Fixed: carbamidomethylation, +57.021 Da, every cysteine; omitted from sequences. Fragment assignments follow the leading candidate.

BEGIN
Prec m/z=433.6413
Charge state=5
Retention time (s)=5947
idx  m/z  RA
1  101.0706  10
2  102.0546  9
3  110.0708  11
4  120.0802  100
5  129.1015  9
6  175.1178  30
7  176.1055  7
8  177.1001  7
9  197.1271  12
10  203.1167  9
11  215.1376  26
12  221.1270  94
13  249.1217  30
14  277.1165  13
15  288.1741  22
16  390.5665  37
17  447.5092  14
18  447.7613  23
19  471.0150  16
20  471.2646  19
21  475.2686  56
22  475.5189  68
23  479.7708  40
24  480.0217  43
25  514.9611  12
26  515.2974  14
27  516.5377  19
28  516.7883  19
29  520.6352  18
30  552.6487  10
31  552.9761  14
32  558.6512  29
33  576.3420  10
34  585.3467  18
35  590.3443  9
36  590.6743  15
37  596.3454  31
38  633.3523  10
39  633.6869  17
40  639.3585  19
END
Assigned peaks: {"y(1) +R": 175.1178, "y(4)²⁺ +MLR": 288.1741, "y(9)²⁺": 585.3467, "y(9)³⁺": 390.5665, "y(12)³⁺ +PRH": 520.6352, "y(13)³⁺ +N": 558.6512, "y(14)³⁺ +I": 596.3454, "y(15)³⁺ +E": 639.3585, "b(2) +TF": 249.1217, "y(9)-H2O²⁺": 576.3420, "a(2)": 221.1270, "internal FE": 277.1165, "imm E": 102.0546, "imm H": 110.0708, "imm F": 120.0802}
Peptide matches:
* TFEINPRHPLIRDMLRR | good
Precursor mass error: -6.7 ppm
Precursor neutral mass: 2163.170 Da

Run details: The sample is from Homo sapiens. Q-Exactive Plus LC-MS/MS proteomics of cell lysate; S1-S4 are fractions or sample sets, with 'Neg' and 'Pos' probably denoting set labels. Peptides were produced with trypsin as the protease. Fragmented using HCD.